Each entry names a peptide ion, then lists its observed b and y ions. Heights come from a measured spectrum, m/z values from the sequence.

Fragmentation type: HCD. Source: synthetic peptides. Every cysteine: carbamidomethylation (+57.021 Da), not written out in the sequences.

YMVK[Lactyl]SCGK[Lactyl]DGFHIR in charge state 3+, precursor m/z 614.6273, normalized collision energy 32
175.119 (60) y1
213.135 (9) y3 2+
286.669 (3) y4 2+
288.203 (46) y2
295.111 (100) b2
315.180 (15) y5 2+
372.693 (4) y6 2+
394.180 (7) b3
425.262 (42) y3
449.694 (2) b7 2+
472.751 (4) y7 2+
501.262 (22) y8 2+
572.330 (9) y4
594.296 (5) b4
629.352 (83) y5
635.776 (6) b10 2+
681.328 (2) b5
744.379 (55) y6
898.380 (1) b7
944.495 (13) y7
1001.516 (56) y8
1270.544 (1) b10

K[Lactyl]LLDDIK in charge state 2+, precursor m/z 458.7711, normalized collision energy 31
147.113 (71) y1
260.197 (98) y2
271.663 (1) b4 2+
302.171 (1) y5 2+
314.207 (45) b2
329.176 (2) b5 2+
375.224 (18) y3
427.292 (20) b3
490.251 (22) y4
542.318 (10) b4
603.335 (100) y5
657.345 (19) b5
716.419 (42) y6
770.429 (2) b6

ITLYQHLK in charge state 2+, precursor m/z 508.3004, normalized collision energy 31
147.113 (100) y1
215.139 (70) b2
260.197 (16) y2
344.692 (2) y5 2+
397.256 (38) y3
401.235 (20) y6 2+
451.758 (12) y7 2+
525.314 (23) y4
688.378 (68) y5
756.404 (25) b6
801.462 (78) y6
869.488 (3) b7
902.509 (87) y7

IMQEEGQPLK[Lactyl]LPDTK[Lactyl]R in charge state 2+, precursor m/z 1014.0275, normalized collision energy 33
175.119 (19) y1
245.132 (6) b2
373.190 (10) b3
375.235 (3) y2
476.283 (23) y3
502.233 (5) b4
591.310 (4) y4
631.276 (4) b5
688.362 (65) y5
801.446 (33) y6
816.356 (4) b7
1001.563 (18) y7
1114.647 (3) y8
1211.699 (100) y9
1339.758 (3) y10
1396.779 (20) y11
1525.822 (9) y12
1654.865 (5) y13

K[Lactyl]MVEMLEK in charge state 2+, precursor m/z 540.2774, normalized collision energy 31
147.113 (30) y1
276.155 (25) y2
332.164 (32) b2
389.239 (19) y3
431.232 (19) b3
440.219 (2) y7 2+
520.280 (25) y4
560.275 (9) b4
649.323 (34) y5
691.315 (7) b5
748.391 (100) y6
804.399 (3) b6
879.431 (29) y7
933.442 (1) b7

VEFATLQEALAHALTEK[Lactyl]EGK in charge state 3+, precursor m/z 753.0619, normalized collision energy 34
147.113 (11) y1
204.134 (24) y2
229.118 (100) b2
267.150 (3) y4 2+
333.177 (9) y3
376.187 (18) b3
447.224 (5) b4
533.293 (18) y4
542.785 (5) y9 2+
634.846 (5) y11 2+
662.336 (9) y5
670.364 (5) y12 2+
734.886 (9) y13 2+
763.383 (17) y6
798.915 (11) y14 2+
855.457 (11) y15 2+
876.467 (20) y7
905.981 (12) y16 2+
941.499 (14) y17 2+
947.504 (28) y8
1015.034 (11) y18 2+
1084.563 (35) y9
1155.600 (29) y10
1268.684 (14) y11
1339.722 (12) y12
1468.764 (11) y13
1596.823 (5) y14

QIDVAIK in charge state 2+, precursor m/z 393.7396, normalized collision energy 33
147.113 (100) y1
242.150 (2) b2
260.197 (47) y2
331.234 (49) y3
430.302 (20) y4
456.245 (2) b4
527.282 (1) b5
545.329 (49) y5
658.413 (5) y6

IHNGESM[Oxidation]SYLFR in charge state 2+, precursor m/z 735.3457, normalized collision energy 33
175.119 (37) y1
251.150 (100) b2
322.187 (5) y2
365.193 (25) b3
435.271 (5) y3
551.257 (6) b5
598.335 (5) y4
638.289 (17) b6
678.804 (48) y11 2+
685.367 (9) y5
919.434 (12) y7
1105.498 (31) y9
1219.541 (68) y10

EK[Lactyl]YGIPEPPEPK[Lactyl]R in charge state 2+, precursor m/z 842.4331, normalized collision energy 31
175.119 (10) y1
330.166 (25) b2
375.235 (2) y2
398.222 (19) y6 2+
472.288 (16) y3
493.229 (5) b3
511.269 (2) y8 2+
550.251 (20) b4
663.335 (6) b5
698.383 (1) y5
760.388 (1) b6
795.436 (52) y6
889.430 (1) b7
924.479 (3) y7
986.483 (1) b8
1021.531 (100) y8
1083.536 (1) b9
1134.615 (1) y9
1191.637 (5) y10
1354.700 (8) y11

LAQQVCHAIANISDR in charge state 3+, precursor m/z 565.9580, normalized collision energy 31
175.119 (47) y1
185.128 (52) b2
245.635 (2) y4 2+
290.146 (4) y2
313.187 (12) b3
377.178 (30) y3
394.717 (3) y7 2+
419.205 (2) b7 2+
454.724 (11) b8 2+
490.262 (22) y4
498.765 (15) y9 2+
511.266 (33) b9 2+
540.314 (3) b5
578.780 (31) y10 2+
603.806 (1) b11 2+
604.305 (25) y5
628.314 (24) y11 2+
660.348 (10) b12 2+
675.342 (56) y6
692.344 (21) y12 2+
700.345 (1) b6
756.373 (100) y13 2+
788.426 (31) y7
791.891 (42) y14 2+
837.404 (2) b7
859.463 (33) y8
908.441 (7) b8
996.522 (16) y9
1021.525 (1) b9
1156.553 (14) y10
1206.605 (1) b11
1255.621 (7) y11
1319.689 (2) b12
1383.680 (2) y12

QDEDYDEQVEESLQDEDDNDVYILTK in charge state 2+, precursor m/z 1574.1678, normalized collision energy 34
147.113 (55) y1
248.160 (63) y2
361.245 (79) y3
373.135 (54) b3
474.329 (36) y4
488.162 (47) b4
637.392 (100) y5
965.530 (27) y8

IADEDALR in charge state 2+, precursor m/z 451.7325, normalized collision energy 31
175.119 (39) y1
185.128 (41) b2
288.203 (8) y2
300.155 (6) b3
302.158 (1) y5 2+
359.240 (17) y3
359.672 (17) y6 2+
395.190 (1) y7 2+
429.198 (2) b4
474.267 (17) y4
544.225 (1) b5
603.310 (25) y5
615.262 (1) b6
718.337 (100) y6
789.374 (86) y7